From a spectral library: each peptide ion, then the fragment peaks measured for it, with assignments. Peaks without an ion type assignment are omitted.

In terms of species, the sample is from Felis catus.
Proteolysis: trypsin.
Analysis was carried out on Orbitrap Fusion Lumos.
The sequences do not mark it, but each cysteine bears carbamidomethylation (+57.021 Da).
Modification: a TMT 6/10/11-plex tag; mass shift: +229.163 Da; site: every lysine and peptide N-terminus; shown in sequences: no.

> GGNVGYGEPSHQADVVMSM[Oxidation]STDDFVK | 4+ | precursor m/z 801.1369
104.052	63	M immonium
110.071	147	H immonium
120.080	117	F immonium
171.076	60	ST-H2O internal
189.087	61	ST internal
230.169	256	cleaved tag
235.074	75	SM[Oxidation] internal
376.275	919	y(1)
419.142	50	STDD internal
458.255	82	b(3)
475.343	576	y(2)
557.323	91	b(4)
614.345	164	b(5)
622.411	378	y(3)
636.273	125	PSHQAD internal
642.813	122	b(11)++
706.840	327	b(12)++
733.356	56	b(13)-H2O++
737.436	246	y(4)
742.358	265	b(13)++
777.406	98	b(6)
790.869	56	b(14)-H2O++
791.358	62	b(14)-NH3++
834.430	112	b(7)
849.405	999	b(15)++
852.462	307	y(5)
898.940	788	b(16)++
935.478	65	a(8)
953.512	139	y(6)
963.470	479	b(8)
998.969	77	b(18)-H2O++
999.468	140	b(18)-NH3++
1007.976	56	b(18)++
1040.542	135	y(7)
1147.553	159	b(10)
1284.623	66	b(11)
Certainty: 0.90
Other possibilities: GGNVGYGEPSHQADVVM[Oxidation]SMSTDDFVK (0.10)